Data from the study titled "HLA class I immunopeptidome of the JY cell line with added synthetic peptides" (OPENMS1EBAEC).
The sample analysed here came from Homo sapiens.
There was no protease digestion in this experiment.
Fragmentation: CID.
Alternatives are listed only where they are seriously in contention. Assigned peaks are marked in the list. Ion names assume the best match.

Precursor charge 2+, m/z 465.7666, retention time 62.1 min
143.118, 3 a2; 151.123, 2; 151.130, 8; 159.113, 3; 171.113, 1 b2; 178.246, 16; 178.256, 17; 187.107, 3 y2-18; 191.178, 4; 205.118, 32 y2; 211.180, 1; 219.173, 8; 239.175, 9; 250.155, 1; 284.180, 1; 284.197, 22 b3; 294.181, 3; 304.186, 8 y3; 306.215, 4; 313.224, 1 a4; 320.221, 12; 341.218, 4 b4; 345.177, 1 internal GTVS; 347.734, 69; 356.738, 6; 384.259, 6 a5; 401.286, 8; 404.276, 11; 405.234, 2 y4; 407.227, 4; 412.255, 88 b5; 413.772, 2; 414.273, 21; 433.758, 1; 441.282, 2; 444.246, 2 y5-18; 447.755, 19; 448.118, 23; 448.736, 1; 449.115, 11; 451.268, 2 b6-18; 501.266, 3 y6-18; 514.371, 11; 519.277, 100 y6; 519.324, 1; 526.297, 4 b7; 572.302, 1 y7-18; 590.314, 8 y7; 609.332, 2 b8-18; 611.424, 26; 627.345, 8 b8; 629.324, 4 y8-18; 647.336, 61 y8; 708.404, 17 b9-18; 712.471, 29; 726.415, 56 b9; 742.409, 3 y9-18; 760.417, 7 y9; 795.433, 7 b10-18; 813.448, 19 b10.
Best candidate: GLLGAGGTVSV
Probability correct: 99%
Modifications: none
Molecular formula: C40H71N11O14
Calculated mass: 929.5182 Da
Precursor mass error: +0.5 ppm
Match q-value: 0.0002
Source protein: Mitochondrial import inner membrane translocase subunit TIM50 (TIMM50, Q3ZCQ8)
Location: 72-82
Organism: Homo sapiens
Observed mass: 929.519 Da
Order not fixed by the main ion series: G1-L2